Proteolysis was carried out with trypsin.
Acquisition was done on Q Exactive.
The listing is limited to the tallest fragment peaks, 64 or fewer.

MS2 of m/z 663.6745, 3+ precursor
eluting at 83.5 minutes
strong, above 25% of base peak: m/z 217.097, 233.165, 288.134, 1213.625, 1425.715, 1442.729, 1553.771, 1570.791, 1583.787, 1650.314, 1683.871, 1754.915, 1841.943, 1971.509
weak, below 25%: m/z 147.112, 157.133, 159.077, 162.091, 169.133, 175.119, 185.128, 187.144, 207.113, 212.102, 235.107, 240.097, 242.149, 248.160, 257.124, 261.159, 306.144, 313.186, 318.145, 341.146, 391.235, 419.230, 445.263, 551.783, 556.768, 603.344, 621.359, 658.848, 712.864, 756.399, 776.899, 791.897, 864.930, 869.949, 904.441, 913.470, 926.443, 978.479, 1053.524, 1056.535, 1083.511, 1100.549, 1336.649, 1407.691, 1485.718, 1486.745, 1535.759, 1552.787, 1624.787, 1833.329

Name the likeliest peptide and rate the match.
FSALQQTLPVENTDNRR - firm

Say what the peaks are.
y(12) = 1442.729 | y(13) = 1570.791 | y(13)-NH3 = 1553.771 | b(3)-H2O = 288.134 | y(15) = 1754.915 | y(14) = 1683.871 | y(12)-NH3 = 1425.715 | b(2)-H2O = 217.097 | y(16) = 1841.943 | y(10) = 1213.625 | y(9)-NH3 = 1083.511 | b(3) = 306.144 | y(1) = 175.119 | y(3) = 445.263 | y(9) = 1100.549 | a(2) = 207.113 | y(13)-H2O = 1552.787 | b(2) = 235.107 | int. AL-CO = 157.133 | int. LQ = 242.149 | y(12)-H2O^2 = 712.864 | y(13)-H2O^2 = 776.899 | int. SA = 159.077 | int. ALQ = 313.186 | a(4) = 391.235 | int. AL = 185.128 | int. QQ = 257.124 | b(4) = 419.230

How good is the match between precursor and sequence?
Theoretical m/z 663.6765; mass error -3.0 ppm.

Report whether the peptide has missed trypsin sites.
1, namely after R16.

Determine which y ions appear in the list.
y1, y3, y9, y10, y12, y13, y14, y15 and y16.

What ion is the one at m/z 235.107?
At m/z 235.107 the ion is b(2), which denotes the first 2 residues (FS), charge 1+.